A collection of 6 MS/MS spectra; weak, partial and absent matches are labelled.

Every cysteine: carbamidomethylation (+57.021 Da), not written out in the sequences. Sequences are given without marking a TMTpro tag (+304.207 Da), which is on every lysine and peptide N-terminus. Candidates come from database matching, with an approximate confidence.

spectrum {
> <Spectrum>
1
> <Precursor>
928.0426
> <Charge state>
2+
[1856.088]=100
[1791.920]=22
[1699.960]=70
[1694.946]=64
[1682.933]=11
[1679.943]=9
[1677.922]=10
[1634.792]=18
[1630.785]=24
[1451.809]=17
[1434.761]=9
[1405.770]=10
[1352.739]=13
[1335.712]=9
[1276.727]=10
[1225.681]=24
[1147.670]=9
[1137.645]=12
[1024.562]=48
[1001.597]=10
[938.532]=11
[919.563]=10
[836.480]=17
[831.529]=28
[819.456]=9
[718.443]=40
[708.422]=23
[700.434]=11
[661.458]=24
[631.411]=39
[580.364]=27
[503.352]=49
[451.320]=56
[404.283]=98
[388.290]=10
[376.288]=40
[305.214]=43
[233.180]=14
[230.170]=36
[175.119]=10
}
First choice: VVQSISTQQEK - 99%
Chemical formula: C68[13C]14H141N17[15N]4O26
Cleavages seen: 9 of 10
Termini: one end was not made by the enzyme
Order taken from the database: S6-T7
Explained peaks: {"y1": 451.320, "y2": 580.364, "y3": 708.422, "y4": 836.480, "y6": 1024.562, "y7": 1137.645, "y9": 1352.739, "y10": 1451.809, "b1": 404.283, "b2": 503.352, "b3": 631.411, "b4": 718.443, "b5": 831.529, "b8": 1147.670, "y4-NH3": 819.456, "y9-NH3": 1335.712, "b4-H2O": 700.434, "b7-H2O": 1001.597, "a1": 376.288, "tag ion": 305.214}

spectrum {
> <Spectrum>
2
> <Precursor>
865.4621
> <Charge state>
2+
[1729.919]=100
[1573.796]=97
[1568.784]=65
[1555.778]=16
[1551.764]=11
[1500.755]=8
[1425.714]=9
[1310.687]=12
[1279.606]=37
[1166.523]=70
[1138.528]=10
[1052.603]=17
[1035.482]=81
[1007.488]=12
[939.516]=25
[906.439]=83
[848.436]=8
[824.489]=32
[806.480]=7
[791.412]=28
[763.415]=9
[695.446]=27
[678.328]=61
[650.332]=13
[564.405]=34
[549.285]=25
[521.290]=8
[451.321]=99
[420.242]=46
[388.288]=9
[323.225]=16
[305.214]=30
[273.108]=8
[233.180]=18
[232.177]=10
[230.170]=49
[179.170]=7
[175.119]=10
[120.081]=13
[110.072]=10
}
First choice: N[Deamidated]EEIDEMIK - 99%
Chemical formula: C62[13C]14H126N12[15N]4O26S
Cleavages seen: 8 of 8
Order taken from the database: none
Explained peaks: {"y1": 451.321, "y2": 564.405, "y3": 695.446, "y4": 824.489, "y5": 939.516, "y6": 1052.603, "y8": 1310.687, "b1": 420.242, "b2": 549.285, "b3": 678.328, "b4": 791.412, "b5": 906.439, "b6": 1035.482, "b7": 1166.523, "b8": 1279.606, "y4-H2O": 806.480, "a2": 521.290, "a3": 650.332, "a4": 763.415, "a6": 1007.488, "a7": 1138.528, "precursor": 1729.919, "tag ion": 305.214}

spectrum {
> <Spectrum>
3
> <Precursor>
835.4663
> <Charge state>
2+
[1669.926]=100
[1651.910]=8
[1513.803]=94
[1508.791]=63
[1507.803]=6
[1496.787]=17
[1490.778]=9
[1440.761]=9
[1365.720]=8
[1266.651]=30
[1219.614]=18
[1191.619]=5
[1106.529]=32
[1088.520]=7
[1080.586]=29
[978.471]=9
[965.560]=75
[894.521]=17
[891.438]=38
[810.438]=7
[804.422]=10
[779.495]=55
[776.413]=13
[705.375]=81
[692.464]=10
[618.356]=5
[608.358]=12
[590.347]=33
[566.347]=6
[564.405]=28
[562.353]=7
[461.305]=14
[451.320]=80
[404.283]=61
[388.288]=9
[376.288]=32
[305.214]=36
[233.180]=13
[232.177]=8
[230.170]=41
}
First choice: VGEN[Deamidated]ADSQIK - 99%
Chemical formula: C59[13C]14H122N14[15N]4O25
Cleavages seen: 9 of 9
Order taken from the database: none
Explained peaks: {"y1": 451.320, "y2": 564.405, "y3": 692.464, "y4": 779.495, "y5": 894.521, "y6": 965.560, "y7": 1080.586, "y9": 1266.651, "b1": 404.283, "b2": 461.305, "b3": 590.347, "b4": 705.375, "b5": 776.413, "b6": 891.438, "b7": 978.471, "b8": 1106.529, "b9": 1219.614, "y8-H2O": 1191.619, "b8-H2O": 1088.520, "a1": 376.288, "a3": 562.353, "precursor": 1669.926, "tag ion": 305.214}

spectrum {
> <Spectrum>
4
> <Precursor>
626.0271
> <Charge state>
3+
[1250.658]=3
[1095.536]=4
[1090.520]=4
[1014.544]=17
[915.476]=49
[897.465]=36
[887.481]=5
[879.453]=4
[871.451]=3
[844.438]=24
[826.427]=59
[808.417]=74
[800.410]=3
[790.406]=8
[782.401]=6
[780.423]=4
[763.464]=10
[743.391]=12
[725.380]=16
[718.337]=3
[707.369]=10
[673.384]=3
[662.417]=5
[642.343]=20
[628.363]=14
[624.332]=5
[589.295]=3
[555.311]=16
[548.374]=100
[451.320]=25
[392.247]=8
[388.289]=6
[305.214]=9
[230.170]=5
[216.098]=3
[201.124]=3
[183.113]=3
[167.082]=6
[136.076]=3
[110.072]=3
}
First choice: SYSTTAVVTNPK - 99%
Chemical formula: C71[13C]14H140N16[15N]4O26
Cleavages seen: 11 of 11
Termini: one end was not made by the enzyme
Order taken from the database: none
Explained peaks: {"y1": 451.320, "y2": 548.374, "y3": 662.417, "y4": 763.464, "b1": 392.247, "b2": 555.311, "b3": 642.343, "b4": 743.391, "b5": 844.438, "b6": 915.476, "b7": 1014.544, "b3-H2O": 624.332, "b4-H2O": 725.380, "b5-H2O": 826.427, "b6-H2O": 897.465, "a6": 887.481, "internal VT-H2O": 183.113, "internal VT": 201.124, "internal TN": 216.098, "Y immonium": 136.076, "tag ion": 305.214}

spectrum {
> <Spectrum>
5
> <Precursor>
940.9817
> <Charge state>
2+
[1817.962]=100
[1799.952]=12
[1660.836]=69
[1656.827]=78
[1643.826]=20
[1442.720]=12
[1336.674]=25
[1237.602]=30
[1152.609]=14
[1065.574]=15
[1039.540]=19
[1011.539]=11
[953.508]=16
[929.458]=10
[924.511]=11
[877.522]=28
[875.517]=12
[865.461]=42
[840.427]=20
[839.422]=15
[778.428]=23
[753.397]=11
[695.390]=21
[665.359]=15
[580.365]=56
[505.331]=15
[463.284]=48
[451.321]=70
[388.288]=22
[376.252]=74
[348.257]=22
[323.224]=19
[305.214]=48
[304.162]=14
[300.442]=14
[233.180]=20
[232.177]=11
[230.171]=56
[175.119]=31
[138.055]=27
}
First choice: ASW[Oxidation]SSLSM[Oxidation]DEK - 90%
Chemical formula: C68[13C]14H131N15[15N]4O28S
Cleavages seen: 9 of 10
Order taken from the database: none
Explained peaks: {"y1": 451.321, "y2": 580.365, "y3": 695.390, "y5": 929.458, "b1": 376.252, "b2": 463.284, "b3": 665.359, "b5": 839.422, "b7": 1039.540, "y4-CH4SO": 778.428, "y5-CH4SO": 865.461, "y7-CH4SO": 1065.574, "y8-CH4SO": 1152.609, "b9-CH4SO": 1237.602, "a1": 348.257, "a7": 1011.539, "tag ion": 305.214}

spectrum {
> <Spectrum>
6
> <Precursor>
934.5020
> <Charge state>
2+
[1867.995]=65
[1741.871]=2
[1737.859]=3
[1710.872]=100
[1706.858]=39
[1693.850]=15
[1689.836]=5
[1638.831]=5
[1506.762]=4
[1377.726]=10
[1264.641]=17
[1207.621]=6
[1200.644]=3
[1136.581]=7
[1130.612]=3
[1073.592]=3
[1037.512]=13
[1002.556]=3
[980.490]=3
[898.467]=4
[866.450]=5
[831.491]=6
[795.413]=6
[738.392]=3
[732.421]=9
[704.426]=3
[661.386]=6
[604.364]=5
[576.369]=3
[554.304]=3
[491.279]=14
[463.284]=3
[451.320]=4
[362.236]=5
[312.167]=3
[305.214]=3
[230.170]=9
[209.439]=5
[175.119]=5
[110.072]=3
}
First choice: GEIGAVGNAGP[Oxidation]AGPAGPR - 70%
Explained peaks: {"y1": 175.119, "y6": 554.304, "y8": 738.392, "y9": 795.413, "y10": 866.450, "y11": 980.490, "y12": 1037.512, "y13": 1136.581, "y14": 1207.621, "y15": 1264.641, "y16": 1377.726, "y17": 1506.762, "b1": 362.236, "b2": 491.279, "b3": 604.364, "b4": 661.386, "b5": 732.421, "b6": 831.491, "b8": 1002.556, "b9": 1073.592, "b10": 1130.612, "y3-NH3": 312.167, "a2": 463.284, "a3": 576.369, "a5": 704.426, "precursor": 1867.995, "tag ion": 305.214}

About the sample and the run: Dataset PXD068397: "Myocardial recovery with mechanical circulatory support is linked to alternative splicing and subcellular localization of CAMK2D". Organism of origin: Homo sapiens. The study seeks molecular signatures of myocardial recovery (reverse remodeling) after left ventricular assist device support in heart failure. Paired pre- and post-LVAD myocardial samples from responders and non-responders, plus non-failing control hearts, were profiled by RNA-seq and TMT proteomics and phosphoproteomics, with follow-up in rodent cardiomyocytes and engineered heart tissues. Digestion enzyme: trypsin. Data acquired on Q Exactive HF-X. The software merged each recognised isotope cluster into one peak at charge 1.